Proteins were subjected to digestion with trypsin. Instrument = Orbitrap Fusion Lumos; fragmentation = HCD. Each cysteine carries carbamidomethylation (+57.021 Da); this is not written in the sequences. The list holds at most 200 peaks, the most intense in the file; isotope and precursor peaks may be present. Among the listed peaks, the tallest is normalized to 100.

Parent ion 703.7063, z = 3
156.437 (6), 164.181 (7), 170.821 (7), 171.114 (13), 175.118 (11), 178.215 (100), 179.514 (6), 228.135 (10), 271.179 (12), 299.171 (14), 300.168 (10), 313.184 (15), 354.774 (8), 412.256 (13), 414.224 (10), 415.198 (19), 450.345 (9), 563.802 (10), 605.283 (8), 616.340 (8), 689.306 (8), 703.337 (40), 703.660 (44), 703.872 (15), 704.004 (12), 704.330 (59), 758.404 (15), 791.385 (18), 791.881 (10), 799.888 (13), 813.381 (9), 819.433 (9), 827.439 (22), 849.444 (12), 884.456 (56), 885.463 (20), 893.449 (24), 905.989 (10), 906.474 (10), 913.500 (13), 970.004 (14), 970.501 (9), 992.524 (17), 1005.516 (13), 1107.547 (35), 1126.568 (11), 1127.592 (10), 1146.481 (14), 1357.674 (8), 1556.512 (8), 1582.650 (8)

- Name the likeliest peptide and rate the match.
  VAGALVQNTEK(gg)GPNAEQLR
Match confidence: 99%

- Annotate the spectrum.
  - 171.114: b(2)
- 175.118: y(1)
- 228.135: b(3)
- 271.179: y(2)-NH3
- 299.171: b(4)
- 412.256: b(5)
- 414.224: y(7)²⁺
- 563.802: y(9)²⁺
- 616.340: y(5)
- 791.385: y(13)-NH3²⁺
- 791.881: y(13)-NH3²⁺ isotope
- 799.888: y(13)²⁺
- 827.439: y(7)
- 849.444: y(14)²⁺
- 884.456: y(8)
- 885.463: y(8) isotope
- 905.989: y(15)²⁺
- 970.004: y(17)²⁺
- 970.501: y(17)²⁺ isotope
- 1005.516: y(18)²⁺

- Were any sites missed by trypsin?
  No, none.